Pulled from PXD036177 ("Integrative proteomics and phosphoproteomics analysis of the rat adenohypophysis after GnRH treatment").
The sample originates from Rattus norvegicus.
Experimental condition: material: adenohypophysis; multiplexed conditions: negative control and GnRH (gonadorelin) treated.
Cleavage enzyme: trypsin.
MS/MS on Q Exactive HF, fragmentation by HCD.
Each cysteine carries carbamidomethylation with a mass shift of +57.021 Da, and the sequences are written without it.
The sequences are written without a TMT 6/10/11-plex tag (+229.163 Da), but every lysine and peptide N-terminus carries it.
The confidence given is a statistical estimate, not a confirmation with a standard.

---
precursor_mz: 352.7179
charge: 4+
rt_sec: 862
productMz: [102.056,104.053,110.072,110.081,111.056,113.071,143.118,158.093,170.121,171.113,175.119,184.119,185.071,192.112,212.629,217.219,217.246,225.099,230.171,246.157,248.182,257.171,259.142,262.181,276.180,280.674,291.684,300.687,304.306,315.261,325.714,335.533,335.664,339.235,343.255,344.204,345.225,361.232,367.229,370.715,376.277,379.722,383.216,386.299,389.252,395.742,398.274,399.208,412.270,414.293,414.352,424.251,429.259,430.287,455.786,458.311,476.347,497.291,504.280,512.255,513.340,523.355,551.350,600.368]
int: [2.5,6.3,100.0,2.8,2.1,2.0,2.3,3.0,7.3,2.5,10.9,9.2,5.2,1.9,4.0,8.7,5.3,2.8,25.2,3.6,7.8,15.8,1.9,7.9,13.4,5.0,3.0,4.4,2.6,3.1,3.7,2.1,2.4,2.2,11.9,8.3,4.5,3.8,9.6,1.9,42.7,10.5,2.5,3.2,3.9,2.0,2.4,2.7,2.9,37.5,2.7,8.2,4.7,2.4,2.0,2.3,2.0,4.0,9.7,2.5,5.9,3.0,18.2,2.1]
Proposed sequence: LAHVASSHK - near certain, 99%
Intensity explained: 66% | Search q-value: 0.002 | Residues whose order the peaks leave open: none
Interpreted peaks: 110.072: imm. H | 143.118: int VA-CO | 171.113: int VA | 225.099: int SH | 230.171: whole tag | 257.171: y2^2 | 276.180: b3^2 | 291.684: y3-H2O^2 | 300.687: y3^2 | 315.261: a1 | 325.714: b4^2 | 343.255: b1 | 344.204: y4^2 | 361.232: b5^2 | 370.715: y5-H2O^2 | 376.277: y1 | 379.722: y5^2 | 386.299: a2 | 395.742: b6-H2O^2 | 414.293: b2 | 429.259: y6^2 | 513.340: y2 | 523.355: a3 | 551.350: b3 | 600.368: y3